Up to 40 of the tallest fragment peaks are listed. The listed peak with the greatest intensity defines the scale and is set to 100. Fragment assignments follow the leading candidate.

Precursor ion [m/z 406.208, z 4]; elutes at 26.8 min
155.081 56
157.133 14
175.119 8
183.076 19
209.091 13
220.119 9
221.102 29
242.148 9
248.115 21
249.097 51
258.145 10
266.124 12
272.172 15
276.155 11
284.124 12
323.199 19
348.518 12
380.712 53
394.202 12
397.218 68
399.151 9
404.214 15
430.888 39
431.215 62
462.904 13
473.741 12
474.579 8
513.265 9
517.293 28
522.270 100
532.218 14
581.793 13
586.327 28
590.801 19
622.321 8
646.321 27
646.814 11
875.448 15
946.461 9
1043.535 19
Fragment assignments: 276.155: y2, 404.214: y3, 517.293: y4, 323.199: y5++, 380.712: y6++, 875.448: y7, 473.741: y8++, 1043.535: y9, 522.270: y9++, 348.518: y9+++, 590.801: y10++, 394.202: y10+++, 474.579: y12+++, 258.145: y2-H2O, 513.265: y9-H2O++, 581.793: y10-H2O++, 646.321: y11-NH3++, 183.076: b2-H2O, 242.148: internal-IQ, 266.124: internal-QH, 284.124: internal-PAD, 399.151: internal-PADD
Interpretation: EAIQHPADDKLQEK
Est. probability: 99%
Alternatives: none found
Modified residues: none
Chemical formula: C69H112N20O25
Intensity explained: 49%
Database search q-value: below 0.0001
From protein: CYFIP-related Rac1 interactor B isoform X1 (LOC103162975, A0A9J7K1S0)
Location: 151-164

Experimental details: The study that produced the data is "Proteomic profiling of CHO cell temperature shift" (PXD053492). The biological material was derived from Cricetulus griseus. Sample details: strain: CHO-K1 (monoclonal antibody producing); material: cells; medium: SFM-II; treatment: temperature shift to 31 °C. Peptides were produced with trypsin as the protease. Spectra were acquired by HCD fragmentation; the instrument was Orbitrap Eclipse.